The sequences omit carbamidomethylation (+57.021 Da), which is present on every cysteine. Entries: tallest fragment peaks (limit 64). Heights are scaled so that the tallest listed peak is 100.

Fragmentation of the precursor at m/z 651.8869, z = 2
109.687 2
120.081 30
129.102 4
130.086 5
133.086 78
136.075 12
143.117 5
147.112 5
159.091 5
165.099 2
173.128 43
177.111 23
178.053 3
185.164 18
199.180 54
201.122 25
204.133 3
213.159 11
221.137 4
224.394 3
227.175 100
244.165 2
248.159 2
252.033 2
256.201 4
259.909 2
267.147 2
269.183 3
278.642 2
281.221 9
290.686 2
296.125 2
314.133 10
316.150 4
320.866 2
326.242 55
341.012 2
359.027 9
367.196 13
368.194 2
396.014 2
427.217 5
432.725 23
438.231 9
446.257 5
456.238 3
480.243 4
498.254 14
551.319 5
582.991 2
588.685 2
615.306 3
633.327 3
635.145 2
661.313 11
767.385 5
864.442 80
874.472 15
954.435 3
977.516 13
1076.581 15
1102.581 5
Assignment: ILVIPSELAYGK (99%)
Explained intensity: 58%
Source protein: FK506-binding protein 5 (fkbp5, Q54G21)
Organism: Dictyostelium discoideum
Precursor neutral mass: 1301.759 Da
Residues whose order the peaks leave open: S6-E7
Fragment assignments: 227.175 is b2, 864.442 is y8, 326.242 is b3, 199.180 is a2, 432.725 is y8++, 185.164 is internal LV-CO, 498.254 is internal PSELA, 977.516 is y9, 367.196 is y3, 136.075 is Imm-Y, 213.159 is internal LV, 661.313 is internal PSELAY, 314.133 is internal PSE, 438.231 is y4, 147.112 is y1, 551.319 is y5, 130.086 is y1-NH3, 427.217 is internal IPSE, 767.385 is y7, 129.102 is y1-H2O, 204.133 is y2, 296.125 is internal PSE-H2O

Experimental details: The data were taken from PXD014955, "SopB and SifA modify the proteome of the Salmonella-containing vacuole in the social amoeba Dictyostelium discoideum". Organisms in this study: Dictyostelium discoideum and Salmonella enterica subsp. enterica serovar Typhimurium str. 14028S. Recorded for this sample: fraction: gel slice 1. The proteins had been digested by trypsin. Fragmentation by HCD; spectra measured on Q Exactive.